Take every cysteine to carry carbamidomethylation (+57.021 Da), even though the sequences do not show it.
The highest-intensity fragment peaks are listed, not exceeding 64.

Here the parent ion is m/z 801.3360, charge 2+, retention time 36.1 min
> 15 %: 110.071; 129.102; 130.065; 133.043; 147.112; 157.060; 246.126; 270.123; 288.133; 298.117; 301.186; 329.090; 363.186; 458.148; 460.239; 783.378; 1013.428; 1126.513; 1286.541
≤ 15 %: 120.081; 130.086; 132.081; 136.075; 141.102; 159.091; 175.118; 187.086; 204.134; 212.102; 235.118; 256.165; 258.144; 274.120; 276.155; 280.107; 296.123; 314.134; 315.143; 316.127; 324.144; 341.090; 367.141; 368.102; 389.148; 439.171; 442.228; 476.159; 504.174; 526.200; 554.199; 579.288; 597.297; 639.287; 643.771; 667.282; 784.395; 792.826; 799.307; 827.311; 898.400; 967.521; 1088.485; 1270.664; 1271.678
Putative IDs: {"EWCLDDWHPSEK": 0.99}
Modified residues: only the fixed ones
Formula: C71H96N18O23S
Monoisotopic mass: 1600.6616 Da
Matched intensity: 66%
Cleavages seen: 10 of 11
Measured neutral mass: 1600.657 Da
Identified fragments: 147.112 -> y1; 276.155 -> y2; 363.186 -> y3; 460.239 -> y4; 597.297 -> y5; 783.378 -> y6; 898.400 -> y7; 1013.428 -> y8; 1126.513 -> y9; 1286.541 -> y10; 643.771 -> y10^2; 316.127 -> b2; 476.159 -> b3; 129.102 -> y1-H2O; 130.086 -> y1-NH3; 258.144 -> y2-H2O; 442.228 -> y4-H2O; 579.288 -> y5-H2O; 298.117 -> b2-H2O; 458.148 -> b3-H2O; 288.133 -> a2; 792.826 -> prec-NH3^2; 235.118 -> internal HP; 246.126 -> internal CL-CO; 274.120 -> internal CL; 296.123 -> internal PSE-H2O; 314.134 -> internal PSE; 324.144 -> internal WH; 389.148 -> internal CLD; 439.171 -> internal DWH; 504.174 -> internal CLDD; 554.199 -> internal DDWH; 110.071 -> immonium H; 133.043 -> immonium C(cam); 159.091 -> immonium W

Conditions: Biological source: Homo sapiens. Recorded for this sample: run type: fraction series; strain: MHCC97H; material: cells; health: hepatocellular carcinoma; method: Q Exactive, data-dependent LC-MS/MS. Note that fragmentation was by HCD.